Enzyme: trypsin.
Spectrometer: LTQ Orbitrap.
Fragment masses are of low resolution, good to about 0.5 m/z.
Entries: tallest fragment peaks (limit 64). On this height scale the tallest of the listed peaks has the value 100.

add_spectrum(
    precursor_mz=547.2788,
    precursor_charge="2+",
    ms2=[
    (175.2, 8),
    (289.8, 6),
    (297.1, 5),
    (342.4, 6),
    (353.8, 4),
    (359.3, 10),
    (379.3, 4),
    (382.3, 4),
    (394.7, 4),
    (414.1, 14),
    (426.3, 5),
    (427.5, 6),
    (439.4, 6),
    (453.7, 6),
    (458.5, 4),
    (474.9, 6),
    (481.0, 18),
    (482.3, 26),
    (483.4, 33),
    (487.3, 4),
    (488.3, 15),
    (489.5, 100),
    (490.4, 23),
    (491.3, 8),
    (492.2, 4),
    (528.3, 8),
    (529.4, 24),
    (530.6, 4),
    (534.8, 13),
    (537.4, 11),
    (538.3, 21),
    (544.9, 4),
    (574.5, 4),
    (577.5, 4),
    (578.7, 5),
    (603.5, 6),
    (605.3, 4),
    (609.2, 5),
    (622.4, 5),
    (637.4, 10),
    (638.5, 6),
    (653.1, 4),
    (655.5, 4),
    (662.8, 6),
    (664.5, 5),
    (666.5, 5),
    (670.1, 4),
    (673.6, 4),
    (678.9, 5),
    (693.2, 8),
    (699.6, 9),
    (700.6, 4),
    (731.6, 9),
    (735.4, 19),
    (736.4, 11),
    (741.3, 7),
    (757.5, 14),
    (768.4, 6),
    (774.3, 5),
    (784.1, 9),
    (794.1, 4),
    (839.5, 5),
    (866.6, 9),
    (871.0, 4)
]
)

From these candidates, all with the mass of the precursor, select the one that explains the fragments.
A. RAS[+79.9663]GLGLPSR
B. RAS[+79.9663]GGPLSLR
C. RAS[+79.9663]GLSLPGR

Candidate A. Matches (b and y ions) = 8 for A, 5 for B and 5 for C.

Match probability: 0.99
Assigned peaks:
y1	175.2
b3-H3PO4	297.1
y3	359.3
y5	529.4
p-H2O++	538.3
b6-NH3	605.3
b6	622.4
b7-H3PO4	637.4
y7	699.6
y7 13C	700.6
b7	735.4
b7 13C	736.4
y8-H3PO4	768.4
y9-H3PO4	839.5
y8	866.6